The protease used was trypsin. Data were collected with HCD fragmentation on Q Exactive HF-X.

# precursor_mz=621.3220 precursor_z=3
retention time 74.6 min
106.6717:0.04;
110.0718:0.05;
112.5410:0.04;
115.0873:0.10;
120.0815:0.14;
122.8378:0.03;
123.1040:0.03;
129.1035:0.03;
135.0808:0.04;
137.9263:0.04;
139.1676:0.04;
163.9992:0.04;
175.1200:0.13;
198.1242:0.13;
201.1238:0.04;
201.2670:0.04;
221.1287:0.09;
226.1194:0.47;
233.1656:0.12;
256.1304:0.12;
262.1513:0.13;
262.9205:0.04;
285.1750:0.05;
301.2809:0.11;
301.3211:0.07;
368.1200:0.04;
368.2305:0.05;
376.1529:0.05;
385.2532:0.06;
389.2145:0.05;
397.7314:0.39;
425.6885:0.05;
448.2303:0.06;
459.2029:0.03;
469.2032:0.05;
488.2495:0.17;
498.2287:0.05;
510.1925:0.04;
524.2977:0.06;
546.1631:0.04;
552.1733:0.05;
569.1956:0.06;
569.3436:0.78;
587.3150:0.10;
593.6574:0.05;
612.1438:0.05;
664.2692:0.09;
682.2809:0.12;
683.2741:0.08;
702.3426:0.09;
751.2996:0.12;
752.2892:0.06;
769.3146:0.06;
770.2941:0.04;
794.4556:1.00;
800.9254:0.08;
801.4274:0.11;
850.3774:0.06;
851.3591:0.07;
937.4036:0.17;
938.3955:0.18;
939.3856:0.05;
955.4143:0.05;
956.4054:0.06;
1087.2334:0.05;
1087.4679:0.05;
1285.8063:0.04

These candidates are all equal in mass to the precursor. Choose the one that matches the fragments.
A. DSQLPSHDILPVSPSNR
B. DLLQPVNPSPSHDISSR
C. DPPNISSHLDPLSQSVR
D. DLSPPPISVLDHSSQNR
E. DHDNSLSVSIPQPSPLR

Best fit: E
How many b and y ions match? 1 for A, 2 for B, 1 for C, 1 for D and 11 for E.

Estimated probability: 99%
Peak assignments:
175.1200 → y1+
385.2532 → y3+
569.3436 → y5+
285.1750 → y5++
794.4556 → y7+
397.7314 → y7++
368.1200 → b3+
569.1956 → b5+
682.2809 → b6+
769.3146 → b7+
955.4143 → b9+
368.2305 → y3-NH3+
389.2145 → y7-NH3++
552.1733 → b5-NH3+
664.2692 → b6-H2O+
751.2996 → b7-H2O+
752.2892 → b7-NH3+
376.1529 → b7-H2O++
850.3774 → b8-H2O+
851.3591 → b8-NH3+
425.6885 → b8-H2O++
937.4036 → b9-H2O+
938.3955 → b9-NH3+
469.2032 → b9-H2O++
198.1242 → PQ-CO internal
201.1238 → SL internal
226.1194 → PQ internal
110.0718 → Imm-H